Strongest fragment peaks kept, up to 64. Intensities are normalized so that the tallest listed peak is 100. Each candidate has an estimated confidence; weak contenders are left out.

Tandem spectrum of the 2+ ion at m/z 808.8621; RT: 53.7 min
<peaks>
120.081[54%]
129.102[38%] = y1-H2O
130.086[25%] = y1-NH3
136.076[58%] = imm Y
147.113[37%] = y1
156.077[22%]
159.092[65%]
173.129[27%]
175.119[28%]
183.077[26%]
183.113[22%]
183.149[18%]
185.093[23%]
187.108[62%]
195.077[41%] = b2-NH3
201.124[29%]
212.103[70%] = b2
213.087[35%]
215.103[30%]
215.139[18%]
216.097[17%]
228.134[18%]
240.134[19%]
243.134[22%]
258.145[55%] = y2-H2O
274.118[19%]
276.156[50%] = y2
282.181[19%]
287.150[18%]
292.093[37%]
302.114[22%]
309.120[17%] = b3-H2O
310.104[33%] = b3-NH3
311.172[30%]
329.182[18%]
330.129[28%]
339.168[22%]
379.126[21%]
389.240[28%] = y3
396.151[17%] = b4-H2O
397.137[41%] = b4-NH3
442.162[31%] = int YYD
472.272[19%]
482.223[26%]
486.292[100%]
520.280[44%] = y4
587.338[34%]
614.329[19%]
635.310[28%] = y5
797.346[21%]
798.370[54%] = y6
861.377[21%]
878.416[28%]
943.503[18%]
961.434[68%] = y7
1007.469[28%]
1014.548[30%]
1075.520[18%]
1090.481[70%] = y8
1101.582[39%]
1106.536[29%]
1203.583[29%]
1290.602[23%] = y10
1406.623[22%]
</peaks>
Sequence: NPDSLEYYDMLEK
Assignment confidence: very strong, 99%
PTMs: none
Chemical formula: C71H105N15O26S
Bond coverage: 10 of 12
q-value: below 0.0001
Likely interfering peptide: DVDWSAENLTPIEK/2 at m/z 808.89, with b2 215.103, b3 330.129, y4 486.292, y5 587.338, y9 1014.548, y10 1101.582

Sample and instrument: The runs appear to be proteomic (1 µg total) injections of what may be sand samples, possibly extracted with acetic acid. They fall into two groups (e1 and e2) with three runs each. The protein sample was treated with trypsin for digestion. The method of fragmentation was HCD.